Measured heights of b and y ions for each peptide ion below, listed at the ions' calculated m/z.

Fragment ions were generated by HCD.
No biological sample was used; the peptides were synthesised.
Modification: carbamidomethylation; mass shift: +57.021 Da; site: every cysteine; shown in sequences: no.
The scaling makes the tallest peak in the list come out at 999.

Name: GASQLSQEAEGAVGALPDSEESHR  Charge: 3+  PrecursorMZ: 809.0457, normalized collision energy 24
129.0659	50	b2+
175.1190	30	y1+
216.0979	170	b3+
344.1565	90	b4+
372.6672	20	y6++
399.2099	20	y3+
457.2405	220	b5+
478.7070	480	y8++
528.2525	20	y4+
535.2491	120	y9++
544.2725	60	b6+
570.7676	30	y10++
599.2784	130	y11++
648.8126	60	y12++
657.2951	10	y5+
672.3311	40	b7+
684.3311	20	y13++
712.8419	90	y14++
744.3271	60	y6+
777.3632	120	y15++
801.3737	50	b8+
812.8817	220	y16++
859.3541	50	y7+
872.4108	30	b9+
877.4030	210	y17++
941.4323	250	y18++
956.4068	969	y8+
984.9483	999	y19++
1001.4534	40	b10+
1041.4904	370	y20++
1058.4749	20	b11+
1069.4908	100	y9+
1105.5197	40	y21++
1129.5120	80	b12+
1140.5280	60	y10+
1149.0356	60	y22++
1197.5494	170	y11+
1228.5804	50	b13+
1285.6019	20	b14+
1296.6179	60	y12+
1356.6390	70	b15+
1424.6764	20	y14+
1469.7230	30	b16+

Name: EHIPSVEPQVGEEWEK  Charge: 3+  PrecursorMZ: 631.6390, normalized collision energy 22
147.1128	20	y1+
267.1088	20	b2+
380.1928	110	b3+
396.6980	70	b7++
438.7085	50	y7++
445.2243	20	b8++
462.2347	10	y3+
509.2536	120	b9++
551.2642	999	y9++
558.7878	150	b10++
564.2776	10	b5+
587.2986	20	b11++
591.2773	20	y4+
615.7855	30	y10++
663.3461	90	b6+
720.3199	30	y5+
757.3621	30	y13++
777.3414	380	y6+
792.3887	500	b7+
873.9021	20	b15++
876.4098	180	y7+
1004.4683	30	y8+
1017.5000	80	b9+
1101.5211	130	y9+

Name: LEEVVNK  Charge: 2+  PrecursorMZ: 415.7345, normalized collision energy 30
147.1128	140	y1+
243.1339	609	b2+
261.1557	919	y2+
360.2242	609	y3+
372.1765	120	b3+
459.2926	300	y4+
471.2449	30	b4+
570.3134	230	b5+
588.3351	999	y5+
717.3777	749	y6+

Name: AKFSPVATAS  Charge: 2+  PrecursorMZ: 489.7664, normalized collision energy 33
106.0499	782	y1+
177.0870	999	y2+
200.1394	956	b2+
266.1499	174	b5++
278.1347	152	y3+
347.2078	141	b3+
349.1718	130	y4+
351.2027	532	b7++
401.7265	119	b8++
434.2398	434	b4+
531.2925	456	b5+
545.2930	141	y6+
630.3610	815	b6+
701.3981	760	b7+
802.4457	369	b8+
873.4828	119	b9+

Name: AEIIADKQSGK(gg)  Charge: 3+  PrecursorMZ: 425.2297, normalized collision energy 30
201.0870	999	b2+
261.1557	220	y1+
314.1711	250	b3+
318.1772	130	y2+
331.1850	20	y5++
388.6985	30	y6++
405.2092	140	y3+
424.2170	150	y7++
427.2551	20	b4+
480.7591	120	y8++
533.2678	40	y4+
661.3628	110	y5+
776.3897	230	y6+
847.4268	659	y7+
960.5109	90	y8+

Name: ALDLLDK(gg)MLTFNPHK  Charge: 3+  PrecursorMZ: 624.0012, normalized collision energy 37
147.1128	120	y1+
185.1284	490	b2+
284.1717	380	y2+
300.1554	699	b3+
372.1954	20	y6++
381.2245	999	y3+
413.2395	130	b4+
495.2674	190	y4+
615.3266	90	y9++
641.3505	40	b6+
642.3358	340	y5+
672.8401	50	y10++
729.3821	80	y11++
743.3835	729	y6+
745.3896	110	b12++
843.4376	40	y13++
856.4676	500	y7+
883.4883	40	b7+
987.5081	340	y8+
1229.6460	70	y9+
1344.6729	100	y10+

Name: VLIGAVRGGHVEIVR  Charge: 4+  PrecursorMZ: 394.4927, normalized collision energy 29
175.1190	40	y1+
213.1598	60	b2+
274.1874	10	y2+
387.2714	50	y3+
417.2423	130	y12+++
454.9370	290	y13+++
492.6317	30	y14+++
516.3140	120	y4+
561.3306	30	y10++
596.8491	80	y11++
615.3824	60	y5+
625.3598	999	y12++
681.9019	100	y13++